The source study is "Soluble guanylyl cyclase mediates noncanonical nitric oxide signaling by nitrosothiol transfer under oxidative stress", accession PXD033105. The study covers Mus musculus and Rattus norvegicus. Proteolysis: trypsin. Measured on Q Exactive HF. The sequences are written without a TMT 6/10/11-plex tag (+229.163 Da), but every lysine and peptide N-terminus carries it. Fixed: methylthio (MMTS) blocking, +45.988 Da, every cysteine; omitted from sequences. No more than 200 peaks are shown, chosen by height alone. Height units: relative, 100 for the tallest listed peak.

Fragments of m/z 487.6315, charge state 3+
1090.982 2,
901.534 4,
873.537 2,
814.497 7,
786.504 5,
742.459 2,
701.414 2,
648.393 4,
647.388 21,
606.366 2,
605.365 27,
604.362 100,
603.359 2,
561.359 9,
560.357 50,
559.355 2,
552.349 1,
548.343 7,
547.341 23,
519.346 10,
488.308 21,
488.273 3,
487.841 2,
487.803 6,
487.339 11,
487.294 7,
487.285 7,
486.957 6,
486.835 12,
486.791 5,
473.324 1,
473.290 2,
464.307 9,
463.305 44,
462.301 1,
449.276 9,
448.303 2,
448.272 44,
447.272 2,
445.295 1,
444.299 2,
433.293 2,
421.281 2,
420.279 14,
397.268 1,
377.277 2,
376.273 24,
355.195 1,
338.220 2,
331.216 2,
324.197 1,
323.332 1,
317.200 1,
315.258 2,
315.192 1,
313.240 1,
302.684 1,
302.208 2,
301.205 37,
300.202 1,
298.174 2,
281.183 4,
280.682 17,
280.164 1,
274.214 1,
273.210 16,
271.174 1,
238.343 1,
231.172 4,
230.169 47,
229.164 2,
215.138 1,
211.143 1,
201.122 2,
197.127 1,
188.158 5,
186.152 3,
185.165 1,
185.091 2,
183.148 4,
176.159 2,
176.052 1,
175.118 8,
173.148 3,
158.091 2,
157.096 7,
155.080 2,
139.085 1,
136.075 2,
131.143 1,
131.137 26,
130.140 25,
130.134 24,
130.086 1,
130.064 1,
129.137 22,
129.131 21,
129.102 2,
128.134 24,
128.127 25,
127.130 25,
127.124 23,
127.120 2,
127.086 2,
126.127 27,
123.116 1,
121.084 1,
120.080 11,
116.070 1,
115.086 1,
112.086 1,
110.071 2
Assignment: AFVGPLSPSK (0.99)
Molecular formula: C63[13C]8H115N13[15N]2O17
Theoretical neutral mass: 1459.8804 Da
Backbone bonds with an ion: 9 of 9
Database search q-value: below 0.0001
Residues the ladder does not order: none
Identified fragments:
120.08: imm. F
121.08: imm. F isotope
126.13: reporter ion
127.09: GP-CO internal
127.12: reporter ion
127.12: reporter ion
127.13: reporter ion
128.13: reporter ion
128.13: reporter ion
129.10: VG-CO internal
129.13: reporter ion
129.14: reporter ion
130.13: reporter ion
130.14: reporter ion
131.14: reporter ion
131.14: reporter ion
155.08: GP internal
157.10: VG internal
183.15: PL-CO internal
185.09: SP internal
201.12: LS internal
211.14: PL internal
230.17: whole tag
231.17: whole tag isotope
273.21: a1
274.21: a1 isotope
280.16: PLS-H2O internal
280.68: y3²⁺
281.18: y3²⁺ isotope
298.17: PLS internal
301.21: b1
302.21: b1 isotope
315.19: y4-H2O²⁺
324.20: y4²⁺
355.20: GPLS internal
376.27: y1
377.28: y1 isotope
420.28: a2
421.28: a2 isotope
445.30: y2-H2O
448.27: b2
449.28: b2 isotope
463.31: y2
464.31: y2 isotope
519.35: a3
547.34: b3
548.34: b3 isotope
560.36: y3
561.36: y3 isotope
604.36: b4
605.37: b4 isotope
606.37: b4 2nd isotope
647.39: y4
648.39: y4 isotope
701.41: b5
742.46: y5-H2O
786.50: a6
814.50: b6
873.54: a7
901.53: b7